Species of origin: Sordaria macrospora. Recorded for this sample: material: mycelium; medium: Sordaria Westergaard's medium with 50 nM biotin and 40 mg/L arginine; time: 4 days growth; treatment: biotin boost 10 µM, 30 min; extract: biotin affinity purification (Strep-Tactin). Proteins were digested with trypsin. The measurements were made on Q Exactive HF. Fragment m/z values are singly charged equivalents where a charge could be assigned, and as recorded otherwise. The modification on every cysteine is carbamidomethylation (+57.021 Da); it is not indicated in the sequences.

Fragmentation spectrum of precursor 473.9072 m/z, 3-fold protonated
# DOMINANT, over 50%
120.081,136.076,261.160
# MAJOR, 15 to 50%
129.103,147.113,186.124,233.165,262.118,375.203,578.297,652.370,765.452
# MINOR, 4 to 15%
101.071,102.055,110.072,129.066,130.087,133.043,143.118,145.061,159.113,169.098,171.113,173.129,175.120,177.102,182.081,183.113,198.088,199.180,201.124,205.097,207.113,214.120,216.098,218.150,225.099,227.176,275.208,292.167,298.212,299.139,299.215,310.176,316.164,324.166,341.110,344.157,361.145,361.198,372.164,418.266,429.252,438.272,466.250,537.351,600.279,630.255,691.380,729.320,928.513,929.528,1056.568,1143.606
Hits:
1) VSHFEELCSLAK (confidence 90%)
Modifications: only the fixed ones
Molecular formula: C62H98N16O20S
Calculated monoisotopic mass: 1418.6864 Da
Mass error: +9.4 ppm
Intensity explained: 35%
Bond coverage: 7 of 11
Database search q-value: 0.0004
Protein match: Pyruvate kinase (SMACR_04927, A0A8S8ZME6)
Location: 375-386
Organism: Sordaria macrospora
Neutral mass: 1418.700 Da
Stretches of unproven order: V1-H3, F4-E5, S9-L10
Peak assignments: imm. F (120.081), y1-H2O (129.103), y1 (147.113), y5 (578.297), b6 (729.320), y4 (418.266), y2 (218.150), y1-NH3 (130.087), y2-NH3 (201.124), imm. C(cam) (133.043), b2-H2O (169.098), imm. H (110.072), b5 (600.279), b3 (324.166), int SHF (372.164), a2 (159.113), imm. E (102.055), y6 (691.380)